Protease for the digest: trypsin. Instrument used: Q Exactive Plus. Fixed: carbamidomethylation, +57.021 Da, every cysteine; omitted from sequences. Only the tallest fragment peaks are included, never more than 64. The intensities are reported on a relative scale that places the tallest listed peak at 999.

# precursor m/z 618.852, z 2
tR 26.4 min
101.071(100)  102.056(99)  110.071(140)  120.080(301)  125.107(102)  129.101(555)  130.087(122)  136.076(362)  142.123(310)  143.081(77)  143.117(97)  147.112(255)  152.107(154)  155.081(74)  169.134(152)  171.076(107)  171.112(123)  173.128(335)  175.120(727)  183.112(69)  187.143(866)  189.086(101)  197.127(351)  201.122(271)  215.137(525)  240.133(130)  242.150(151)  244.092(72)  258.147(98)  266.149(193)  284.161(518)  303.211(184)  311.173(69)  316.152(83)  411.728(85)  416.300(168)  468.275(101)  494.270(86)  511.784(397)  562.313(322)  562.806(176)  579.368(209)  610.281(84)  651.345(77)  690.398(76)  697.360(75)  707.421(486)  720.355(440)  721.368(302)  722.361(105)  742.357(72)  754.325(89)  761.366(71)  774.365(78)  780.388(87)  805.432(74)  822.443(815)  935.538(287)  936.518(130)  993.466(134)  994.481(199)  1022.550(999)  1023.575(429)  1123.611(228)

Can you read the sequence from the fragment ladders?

Converting the precursor at m/z 618.852 (2+) to neutral mass gives 1235.689 Da.

y ladder from the C-terminus, baseline water + proton = 19.018:
y1 175.120: +156.102 = R
y2 303.211: +128.091 = K
y3 416.300: +113.089 = L/I
y4 579.368: +163.068 = Y
y5 707.421: +128.053 = Q
y6 822.443: +115.022 = D
y7 935.538: +113.095 = L/I
y8 1022.550: +87.012 = S
y9 1123.611: +101.061 = T
MH+ exceeds the last y ion by 113.09, corresponding to L/I

So the match is LTSLDQYIKR, and its mass works out to 1235.687 Da. Telling L from I takes more than these masses.

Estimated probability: 99%
Peaks accounted for:
- 1022.55: y8
- 187.14: a2
- 822.44: y6
- 175.12: y1
- 215.14: b2
- 284.16: b3-H2O
- 707.42: y5
- 511.78: y8 2+
- 136.08: immonium Y
- 197.13: b2-H2O
- 173.13: internal SL-CO
- 562.31: y9 2+
- 935.54: y7
- 201.12: internal SL
- 1123.61: y9
- 579.37: y4
- 303.21: y2
- 416.30: y3
- 171.08: internal TS-H2O
- 189.09: internal TS
- 468.28: y7 2+
- 101.07: immonium Q
- 411.73: y6 2+
- 316.15: internal SLD
- 690.40: y5-NH3
- 805.43: y6-NH3
- 244.09: internal DQ
- 183.11: internal SL-H2O